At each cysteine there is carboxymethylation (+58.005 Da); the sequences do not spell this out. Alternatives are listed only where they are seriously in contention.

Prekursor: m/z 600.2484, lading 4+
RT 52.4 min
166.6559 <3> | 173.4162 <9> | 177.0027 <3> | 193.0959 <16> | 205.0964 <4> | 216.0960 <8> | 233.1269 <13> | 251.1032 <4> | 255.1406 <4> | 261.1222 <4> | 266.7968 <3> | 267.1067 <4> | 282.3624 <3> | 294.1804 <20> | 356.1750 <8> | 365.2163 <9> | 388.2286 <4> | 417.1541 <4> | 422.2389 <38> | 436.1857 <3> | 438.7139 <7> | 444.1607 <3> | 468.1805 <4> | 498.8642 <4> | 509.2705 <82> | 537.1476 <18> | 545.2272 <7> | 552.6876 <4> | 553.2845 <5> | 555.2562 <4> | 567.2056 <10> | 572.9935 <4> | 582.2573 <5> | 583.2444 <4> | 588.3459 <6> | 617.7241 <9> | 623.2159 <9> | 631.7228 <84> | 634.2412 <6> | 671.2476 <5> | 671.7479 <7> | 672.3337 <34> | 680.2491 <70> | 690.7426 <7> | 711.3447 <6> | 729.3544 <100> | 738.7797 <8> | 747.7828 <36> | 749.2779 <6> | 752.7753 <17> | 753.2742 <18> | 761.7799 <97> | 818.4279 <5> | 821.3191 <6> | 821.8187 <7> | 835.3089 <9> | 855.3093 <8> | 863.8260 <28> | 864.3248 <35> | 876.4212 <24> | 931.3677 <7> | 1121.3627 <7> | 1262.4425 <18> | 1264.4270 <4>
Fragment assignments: 294.1804 [y2 +FK], 365.2163 [y3 +A], 422.2389 [y4 +G], 509.2705 [y5 +S], 255.1406 [y5(2+)], 672.3337 [y6 +Y], 729.3544 [y7 +G], 876.4212 [y8 +F], 438.7139 [y8(2+)], 567.2056 [b10(2+)], 1262.4425 [b11 +E], 631.7228 [b11(2+)], 680.2491 [b12(2+) +P], 761.7799 [b13(2+) +Y], 835.3089 [b14(2+) +F], 863.8260 [b15(2+) +G], 711.3447 [y7-H2O], 356.1750 [y7-H2O(2+)], 671.2476 [b12-H2O(2+)], 752.7753 [b13-H2O(2+)], 753.2742 [b13-NH3(2+)], 855.3093 [b15-NH3(2+)], 205.0964 [int FG], 216.0960 [int SGA], 233.1269 [int PY-CO], 251.1032 [int YS], 261.1222 [int PY], 267.1067 [int HE], 468.1805 [int SNHE], 671.7479 [b12-H2O(2+) M+1], 864.3248 [b15(2+) M+1]
Suggested sequence: GTDKCACSNHEPYFGYSGAFK (confidence 99%)
Chemical formula: C104H144N26O36S2
Mass error: -1.4 ppm
Share of listed intensity explained: 77%
Bond coverage: 10 of 20
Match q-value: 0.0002
Taxon: Bos taurus
Neutral mass: 2396.964 Da

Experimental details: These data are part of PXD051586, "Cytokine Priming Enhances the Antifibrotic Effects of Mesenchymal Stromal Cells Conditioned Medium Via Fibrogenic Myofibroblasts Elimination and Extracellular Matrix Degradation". The specimen is from Homo sapiens. Recorded for this sample: strain: adipose-derived mesenchymal stromal cells; material: conditioned medium; treatment: none (resting); extract: proteins retained on 3 kDa filter. The peptides result from digestion with trypsin. Tandem mass spectra were obtained on Orbitrap Fusion.